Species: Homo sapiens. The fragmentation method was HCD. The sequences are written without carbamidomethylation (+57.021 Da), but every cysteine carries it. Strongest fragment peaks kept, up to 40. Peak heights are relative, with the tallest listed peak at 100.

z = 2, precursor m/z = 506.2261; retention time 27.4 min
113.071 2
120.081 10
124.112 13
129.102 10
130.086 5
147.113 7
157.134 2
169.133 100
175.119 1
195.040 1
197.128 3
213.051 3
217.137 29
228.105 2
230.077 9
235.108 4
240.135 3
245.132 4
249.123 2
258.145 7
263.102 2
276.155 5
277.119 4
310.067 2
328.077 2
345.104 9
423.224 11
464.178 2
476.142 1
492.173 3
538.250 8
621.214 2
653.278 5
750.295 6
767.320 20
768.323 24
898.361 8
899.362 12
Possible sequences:
1. LMNDDFEK 0.99
Calculated monoisotopic mass: 1010.4379 Da
Precursor mass error: -0.2 ppm
Protein: Protein kinase C and casein kinase substrate in neurons protein 2 (PACSIN2, Q9UNF0)
Species: Homo sapiens
Measured neutral mass: 1010.438 Da
Residues the ladder does not order: none
Fragment ions:
147.11,y1
276.16,y2
423.22,y3
538.25,y4
653.28,y5
767.32,y6
898.36,y7
245.13,b2
129.10,y1-H2O
130.09,y1-NH3
258.15,y2-H2O
750.30,y6-NH3
217.14,a2
345.10,internal-NDD
476.14,internal-MNDD
492.17,internal-NDDF
120.08,F immonium